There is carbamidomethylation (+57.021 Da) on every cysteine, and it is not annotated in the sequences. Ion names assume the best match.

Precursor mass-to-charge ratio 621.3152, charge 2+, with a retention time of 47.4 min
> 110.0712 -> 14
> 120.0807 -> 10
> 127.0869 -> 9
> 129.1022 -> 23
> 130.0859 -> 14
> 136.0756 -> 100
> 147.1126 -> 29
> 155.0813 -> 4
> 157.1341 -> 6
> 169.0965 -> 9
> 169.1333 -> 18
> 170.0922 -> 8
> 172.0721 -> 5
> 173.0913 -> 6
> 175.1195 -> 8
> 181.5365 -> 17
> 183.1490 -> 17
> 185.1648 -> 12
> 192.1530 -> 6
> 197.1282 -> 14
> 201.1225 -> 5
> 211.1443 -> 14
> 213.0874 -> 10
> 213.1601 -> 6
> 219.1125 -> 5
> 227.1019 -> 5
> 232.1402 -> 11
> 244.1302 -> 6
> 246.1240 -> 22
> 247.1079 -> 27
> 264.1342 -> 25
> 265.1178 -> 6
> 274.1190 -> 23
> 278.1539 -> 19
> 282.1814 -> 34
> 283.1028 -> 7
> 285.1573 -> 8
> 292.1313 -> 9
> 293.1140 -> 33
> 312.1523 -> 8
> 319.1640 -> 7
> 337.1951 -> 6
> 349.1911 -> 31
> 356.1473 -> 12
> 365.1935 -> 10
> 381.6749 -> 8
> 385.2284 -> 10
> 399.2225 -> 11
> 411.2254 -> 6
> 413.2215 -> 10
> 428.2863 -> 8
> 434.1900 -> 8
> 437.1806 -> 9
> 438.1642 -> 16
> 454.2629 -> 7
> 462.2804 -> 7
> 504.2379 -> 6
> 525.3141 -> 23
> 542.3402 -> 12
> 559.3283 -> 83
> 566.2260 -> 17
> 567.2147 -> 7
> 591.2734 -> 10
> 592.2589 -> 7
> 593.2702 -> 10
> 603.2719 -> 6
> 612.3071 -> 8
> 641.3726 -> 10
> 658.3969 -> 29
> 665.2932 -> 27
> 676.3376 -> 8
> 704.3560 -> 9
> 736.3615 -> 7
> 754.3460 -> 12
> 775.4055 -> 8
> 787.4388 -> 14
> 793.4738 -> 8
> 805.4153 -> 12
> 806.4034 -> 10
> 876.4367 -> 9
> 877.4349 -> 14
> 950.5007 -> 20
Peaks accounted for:
y1 +K	147.1126
y2 +M	278.1539
y3 +A	349.1911
y4 +I	462.2804
y5 +P	559.3283
y6 +V	658.3969
y7 +E	787.4388
y8 +Y	950.5007
b2 +QY	292.1313
y1-H2O	129.1022
y1-NH3	130.0859
y6-NH3	641.3726
b2-H2O	274.1190
b3-H2O	437.1806
b3-NH3	438.1642
b4-H2O	566.2260
b4-NH3	567.2147
b5-H2O	665.2932
a2	264.1342
precursor-H2O^2	612.3071
internal-VP-CO	169.1333
internal-PI-CO	183.1490
internal-VP	197.1282
internal-PI	211.1443
internal-YE-CO	265.1178
internal-PIA	282.1814
internal-YE	293.1140
internal-PIAM	413.2215
immonium Y	136.0756
Candidate: QYYEVPIAMK [99%]
Modifications: none; Formula: C58H88N12O16S; Calculated mass: 1240.6162 Da; Mass error: -0.3 ppm; Bonds covered: 8 of 9; Protein's organism: Mus musculus; Order not shown by the fragments: Q1-Y2

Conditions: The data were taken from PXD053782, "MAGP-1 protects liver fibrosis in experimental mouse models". Sample origin: Mus musculus. Conditions of this sample: material: liver extracellular matrix scaffold; genotype: wild type (Mfap2+/+ littermate); treatment: carbon tetrachloride (CCl4) injection; time: 8 weeks of CCl4; extract: decellularized insoluble matrix, in-solution digest. Proteolysis: trypsin. Note that the data were acquired on LTQ Orbitrap Elite with HCD fragmentation.